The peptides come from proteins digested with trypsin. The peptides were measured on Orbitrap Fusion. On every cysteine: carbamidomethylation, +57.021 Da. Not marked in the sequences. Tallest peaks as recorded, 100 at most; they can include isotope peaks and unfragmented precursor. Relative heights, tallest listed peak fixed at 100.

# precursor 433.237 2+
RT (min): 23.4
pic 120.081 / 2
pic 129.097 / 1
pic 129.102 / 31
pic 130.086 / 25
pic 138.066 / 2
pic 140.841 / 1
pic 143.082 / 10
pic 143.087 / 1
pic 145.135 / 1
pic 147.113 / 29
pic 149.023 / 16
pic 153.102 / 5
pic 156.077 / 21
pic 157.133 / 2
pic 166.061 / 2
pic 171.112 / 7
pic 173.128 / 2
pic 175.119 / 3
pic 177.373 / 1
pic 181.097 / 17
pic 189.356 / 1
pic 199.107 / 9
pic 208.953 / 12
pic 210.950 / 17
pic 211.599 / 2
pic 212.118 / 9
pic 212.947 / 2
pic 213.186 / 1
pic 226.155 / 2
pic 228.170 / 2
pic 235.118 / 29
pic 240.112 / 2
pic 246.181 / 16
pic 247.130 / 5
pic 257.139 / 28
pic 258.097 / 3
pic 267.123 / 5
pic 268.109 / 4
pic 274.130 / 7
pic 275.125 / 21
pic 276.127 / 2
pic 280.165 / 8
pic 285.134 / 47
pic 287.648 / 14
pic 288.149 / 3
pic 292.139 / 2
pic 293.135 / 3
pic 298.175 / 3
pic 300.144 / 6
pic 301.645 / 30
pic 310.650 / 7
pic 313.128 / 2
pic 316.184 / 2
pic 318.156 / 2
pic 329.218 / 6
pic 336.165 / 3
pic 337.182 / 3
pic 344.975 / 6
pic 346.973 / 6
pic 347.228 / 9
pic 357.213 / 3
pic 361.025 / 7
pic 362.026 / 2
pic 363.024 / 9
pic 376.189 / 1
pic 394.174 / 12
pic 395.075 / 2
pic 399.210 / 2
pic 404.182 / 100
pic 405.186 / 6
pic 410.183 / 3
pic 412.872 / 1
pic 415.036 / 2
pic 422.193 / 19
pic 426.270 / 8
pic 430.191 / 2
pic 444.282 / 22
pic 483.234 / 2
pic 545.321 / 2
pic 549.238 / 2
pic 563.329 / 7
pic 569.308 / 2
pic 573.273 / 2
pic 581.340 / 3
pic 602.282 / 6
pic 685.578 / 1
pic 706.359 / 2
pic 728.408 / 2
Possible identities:
- HFHPTVK [99%]
Modified residues: none | Intensity explained: 65% | Bond coverage: 6 of 6
Ions assigned: imm. F (120.081) | y1-H2O (129.102) | y1-NH3 (130.086) | y1 (147.113) | internal PT-CO (171.112) | internal PT-H2O (181.097) | internal PT (199.107) | y2-H2O (228.170) | internal HP (235.118) | y2 (246.181) | a2 (257.139) | b2-H2O (267.123) | internal PTV-H2O (280.165) | b2 (285.134) | internal PTV (298.175) | b5-H2O(2+) (301.645) | b5(2+) (310.650) | internal HPT-H2O (318.156) | y3-H2O (329.218) | internal HPT (336.165) | y3 (347.228) | b3-H2O (404.182) | b3-H2O 13C (405.186) | b3 (422.193) | y4-H2O (426.270) | y4 (444.282) | internal FHPT (483.234) | y5-H2O (563.329) | y5 (581.340) | b5-H2O (602.282) | y6 (728.408)